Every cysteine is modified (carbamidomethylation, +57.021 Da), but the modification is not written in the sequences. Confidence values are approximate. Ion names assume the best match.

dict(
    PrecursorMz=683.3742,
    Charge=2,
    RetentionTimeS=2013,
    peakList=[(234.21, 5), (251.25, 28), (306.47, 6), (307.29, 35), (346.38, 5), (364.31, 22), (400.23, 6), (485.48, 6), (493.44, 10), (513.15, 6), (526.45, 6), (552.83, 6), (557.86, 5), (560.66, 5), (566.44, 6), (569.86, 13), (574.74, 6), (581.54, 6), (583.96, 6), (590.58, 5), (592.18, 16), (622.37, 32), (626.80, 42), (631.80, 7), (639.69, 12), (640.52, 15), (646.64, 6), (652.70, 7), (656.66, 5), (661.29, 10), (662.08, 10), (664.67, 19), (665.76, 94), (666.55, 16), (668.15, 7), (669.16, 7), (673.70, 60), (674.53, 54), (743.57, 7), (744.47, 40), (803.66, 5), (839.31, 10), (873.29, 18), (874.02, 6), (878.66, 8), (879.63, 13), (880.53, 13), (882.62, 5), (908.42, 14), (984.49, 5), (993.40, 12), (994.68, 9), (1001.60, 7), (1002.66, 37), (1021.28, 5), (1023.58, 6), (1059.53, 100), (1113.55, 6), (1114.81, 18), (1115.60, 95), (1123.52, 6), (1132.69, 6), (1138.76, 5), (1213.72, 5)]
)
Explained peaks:
- 251.25: b2
- 307.29: y3
- 346.38: b3-H2O
- 364.31: b3
- 485.48: y5-H2O
- 493.44: b4
- 622.37: b5
- 626.80: y12(2+)
- 744.47: y8
- 873.29: y9
- 984.49: y10-H2O
- 1002.66: y10
- 1059.53: b10
- 1115.60: y11
- 1138.76: b11-H2O
- 1213.72: b12
Best hit: LHLEEPSGPVPGK[+6.0201]
ID confidence: 0.99
Modified residues: a heavy SILAC label on K13
Chemical formula: C55[13C]6H98N16O19
Mass error: -4.2 ppm
Share of listed intensity explained: 45%
Protein: Receptor-interacting serine/threonine-protein kinase 3 (Ripk3, Q9QZL0)
Precursor neutral mass: 1364.734 Da
Order taken from the database: P6-V10, P11-G12

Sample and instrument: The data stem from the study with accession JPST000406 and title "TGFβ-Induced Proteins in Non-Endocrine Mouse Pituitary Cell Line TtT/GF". Organism(s): Mus musculus. Recorded for this sample: strain: TtT/GF; material: cultured cells; silac mix: vehicle (light) and TGFβ (heavy); fraction: fraction 8. The peptides come from proteins digested with trypsin. Spectrometer: LTQ Orbitrap. Fragment masses are of low resolution, good to about 0.5 m/z.